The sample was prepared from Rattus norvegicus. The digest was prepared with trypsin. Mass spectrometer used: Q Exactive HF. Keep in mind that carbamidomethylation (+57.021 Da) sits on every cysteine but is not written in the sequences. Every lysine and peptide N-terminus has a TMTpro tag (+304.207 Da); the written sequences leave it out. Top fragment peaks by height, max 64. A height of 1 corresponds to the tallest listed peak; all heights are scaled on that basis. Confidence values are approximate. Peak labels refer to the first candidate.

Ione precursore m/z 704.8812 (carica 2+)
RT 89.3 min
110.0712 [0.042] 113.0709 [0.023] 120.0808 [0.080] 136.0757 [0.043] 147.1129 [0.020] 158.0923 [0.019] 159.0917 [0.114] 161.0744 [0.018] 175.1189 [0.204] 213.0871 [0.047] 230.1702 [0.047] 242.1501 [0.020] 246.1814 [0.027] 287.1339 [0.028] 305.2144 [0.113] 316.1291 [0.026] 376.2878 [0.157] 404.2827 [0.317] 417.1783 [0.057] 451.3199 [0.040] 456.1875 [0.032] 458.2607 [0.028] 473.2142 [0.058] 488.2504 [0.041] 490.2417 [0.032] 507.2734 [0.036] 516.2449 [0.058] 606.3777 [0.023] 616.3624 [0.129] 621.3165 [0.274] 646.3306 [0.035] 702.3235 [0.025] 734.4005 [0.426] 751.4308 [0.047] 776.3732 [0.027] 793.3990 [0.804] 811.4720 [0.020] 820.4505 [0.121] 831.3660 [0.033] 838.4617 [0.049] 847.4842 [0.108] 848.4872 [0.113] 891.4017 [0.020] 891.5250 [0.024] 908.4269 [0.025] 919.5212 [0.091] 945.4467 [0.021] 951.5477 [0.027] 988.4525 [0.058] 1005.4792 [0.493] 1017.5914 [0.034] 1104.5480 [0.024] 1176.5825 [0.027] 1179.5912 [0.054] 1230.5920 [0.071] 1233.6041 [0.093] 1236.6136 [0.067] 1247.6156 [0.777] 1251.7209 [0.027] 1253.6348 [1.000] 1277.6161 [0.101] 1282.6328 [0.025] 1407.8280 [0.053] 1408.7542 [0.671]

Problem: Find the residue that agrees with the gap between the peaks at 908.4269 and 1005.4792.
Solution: The observed gap, 97.0523, agrees with the residue mass of proline (P), 97.0528.

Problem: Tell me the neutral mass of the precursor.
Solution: Mass (neutral) 1407.748 Da, computed as (m/z − 1.00728) × 2.

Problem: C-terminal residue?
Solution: Arginine [R].

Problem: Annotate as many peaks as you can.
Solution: 175.1189 is y(1), 490.2417 is y(3), 646.3306 is y(5), 793.3990 is y(6), 908.4269 is y(7), 1005.4792 is y(8), 404.2827 is b(1), 616.3624 is b(3), 820.4505 is b(5), 919.5212 is b(6), 158.0923 is y(1)-NH3, 287.1339 is y(2)-NH3, 473.2142 is y(3)-NH3, 776.3732 is y(6)-NH3, 891.4017 is y(7)-NH3, 988.4525 is y(8)-NH3, 376.2878 is a(1), 891.5250 is a(6), 1408.7542 is parent, 417.1783 is internal PDFG, 516.2449 is internal PDFGV, 702.3235 is internal PDFGVW, 120.0808 is F immonium, 159.0917 is W immonium, 305.2144 is intact tag

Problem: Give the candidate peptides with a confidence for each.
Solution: VPDFGVWER, 99%

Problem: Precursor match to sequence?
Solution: By calculation the m/z is 704.8808, which means an error of +0.5 ppm.

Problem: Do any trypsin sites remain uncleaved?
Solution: Missed cleavages: none.

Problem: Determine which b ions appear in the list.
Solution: b1, b3, b5 and b6.